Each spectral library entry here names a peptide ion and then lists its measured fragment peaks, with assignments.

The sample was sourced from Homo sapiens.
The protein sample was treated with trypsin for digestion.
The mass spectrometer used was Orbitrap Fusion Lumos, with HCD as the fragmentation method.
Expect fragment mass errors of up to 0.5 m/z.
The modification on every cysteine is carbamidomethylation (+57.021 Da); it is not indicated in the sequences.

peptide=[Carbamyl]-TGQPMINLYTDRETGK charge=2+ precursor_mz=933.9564
(129.09 | 3.5) y1-H2O+
(145.02 | 14.1) b1+
(159.06 | 3.1)
(176.07 | 2.8)
(186.02 | 3.2) y2-H2O+
(201.16 | 2.7)
(204.14 | 5.0) y2+
(219.12 | 12.9)
(229.10 | 4.8)
(244.13 | 3.4)
(287.12 | 16.0) y3-H2O+
(305.13 | 3.5) y3+
(314.17 | 3.3)
(330.12 | 12.8) b3+
(342.13 | 9.3)
(372.21 | 6.8)
(373.22 | 4.4)
(427.21 | 8.7) b4+
(456.20 | 8.2)
(515.23 | 3.1)
(541.28 | 2.8) b5-NH3+
(558.25 | 7.9) b5+
(569.38 | 3.5)
(590.36 | 9.4) y5+
(598.92 | 2.8) y10++
(671.35 | 3.8) b6+
(705.34 | 4.6) y6+
(760.36 | 4.6) y13-H2O++
(760.85 | 7.8)
(769.37 | 100.0) y13++
(769.84 | 43.9)
(770.33 | 4.0)
(806.39 | 12.1) y7+
(824.45 | 3.2)
(824.92 | 5.3)
(826.85 | 11.9)
(833.41 | 4.4) y14++
(853.48 | 3.9)
(855.36 | 3.2)
(861.91 | 25.4) y15++
(862.37 | 9.5)
(890.52 | 3.7)
(898.44 | 5.1) b8+
(903.51 | 4.3)
(903.98 | 9.1)
(904.41 | 4.8)
(912.44 | 80.1)
(912.94 | 35.1)
(916.91 | 3.5)
(924.91 | 7.3)
(925.42 | 39.9) p-H2O++
(925.91 | 18.0) p-NH3++
(969.45 | 26.2) y8+
(970.50 | 4.8) y8+ M+1
(1082.53 | 15.0) y9+
(1126.42 | 3.8)
(1179.45 | 2.7) y10-NH3+
(1196.56 | 39.7) y10+
(1197.55 | 11.0) y10+ M+1
(1309.62 | 16.3) y11+
(1310.66 | 5.2) y11+ M+1
(1440.81 | 5.8) y12+
(1537.78 | 19.9) y13+
(1538.72 | 3.7) y13+ M+1
Assignment confidence: fairly high, 85%

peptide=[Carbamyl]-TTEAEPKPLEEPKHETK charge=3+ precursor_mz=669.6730
(129.21 | 23.3) y1-H2O+
(145.17 | 14.4) b1+
(147.22 | 12.7) y1+
(185.26 | 15.0)
(203.29 | 14.2)
(210.26 | 14.0)
(226.36 | 34.1)
(228.23 | 32.5) b2-H2O+
(231.25 | 11.9) y2-NH3+
(248.35 | 32.1) y2+
(314.37 | 12.3)
(357.47 | 13.8)
(370.41 | 23.6) y6++
(375.34 | 24.1) b3+
(425.91 | 11.4)
(446.23 | 14.3) b4+
(588.23 | 19.6) y15+++
(604.48 | 37.8) y10++
(605.03 | 15.6)
(615.82 | 20.6)
(616.30 | 17.7)
(621.79 | 28.4)
(622.18 | 44.9)
(637.65 | 14.5)
(638.04 | 14.7)
(643.46 | 23.8)
(643.92 | 27.4)
(649.45 | 21.1)
(649.86 | 14.2)
(652.02 | 15.8)
(652.49 | 17.2)
(655.45 | 63.0)
(655.93 | 82.7)
(657.81 | 18.1)
(658.22 | 14.9)
(660.91 | 15.6)
(661.47 | 19.9)
(662.05 | 20.8)
(663.99 | 60.9) p-H2O+++
(664.47 | 39.3)
(693.48 | 11.6)
(694.48 | 14.2)
(716.99 | 100.0) y12++
(717.46 | 66.0)
(739.50 | 27.8) y6+
(772.47 | 35.4)
(772.98 | 23.8)
(781.47 | 20.5) y13++
(782.00 | 16.1)
(808.03 | 12.0)
(808.50 | 14.6)
(816.99 | 77.5) y14++
(817.48 | 64.8)
(872.48 | 19.4)
(872.98 | 17.0)
(880.47 | 22.9) b15++ or b8-NH3+
(880.96 | 16.9)
(881.49 | 67.5) y15++
(881.97 | 54.0)
(894.58 | 25.4)
(931.99 | 61.7) y16++
(932.46 | 55.0)
(1207.71 | 43.9) y10+
(1208.61 | 19.3) y10+ M+1
Assignment confidence: fairly high, 85%

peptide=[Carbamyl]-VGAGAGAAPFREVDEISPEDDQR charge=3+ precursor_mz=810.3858
(115.10 | 13.3) a1+
(136.10 | 9.1)
(143.02 | 8.2) b1+
(200.09 | 35.0) b2+
(257.12 | 7.7)
(271.15 | 27.2) b3+
(303.21 | 36.1) y2+
(328.17 | 48.3) b4+
(380.20 | 14.4) y6++
(399.21 | 19.7) b5+
(418.21 | 8.8) y3+
(423.69 | 10.1) y7++
(456.24 | 34.4) b6+
(457.24 | 10.7) b6+ M+1
(527.29 | 18.3) b7+
(598.30 | 8.1) b8+
(759.35 | 50.1) y6+
(760.38 | 18.5) y6+ M+1
(790.53 | 10.0)
(796.48 | 8.1)
(804.69 | 11.3) p-H2O+++
(846.37 | 55.2) y7+
(847.39 | 21.1) y7+ M+1
(873.42 | 10.9)
(888.44 | 7.8)
(903.87 | 8.0)
(904.42 | 8.4)
(916.43 | 46.4) y15++
(916.94 | 46.6)
(917.42 | 19.2)
(943.50 | 7.9)
(944.48 | 8.6)
(951.96 | 28.1)
(952.43 | 39.1) y16++
(952.90 | 16.0)
(959.42 | 9.9) y8+
(976.52 | 10.2)
(977.00 | 26.4)
(977.48 | 14.6)
(987.50 | 19.0) y17++
(987.98 | 19.7)
(988.46 | 12.1)
(1005.97 | 9.2)
(1006.46 | 13.5) b20++
(1015.95 | 74.6)
(1016.45 | 100.0) y18++
(1016.95 | 27.6)
(1034.53 | 15.7)
(1035.06 | 7.9)
(1051.47 | 19.7)
(1051.98 | 23.0) y19++
(1052.44 | 10.6)
(1073.56 | 10.3)
(1076.98 | 10.6)
(1077.48 | 9.4)
(1079.95 | 60.4)
(1080.46 | 71.9) y20++
(1080.95 | 26.2)
(1088.49 | 14.5) y9+
(1089.51 | 15.6)
(1144.04 | 33.2)
(1144.51 | 56.7) y22++
(1145.01 | 22.7)
(1203.53 | 10.2) y10+
Assignment confidence: fairly high, 90%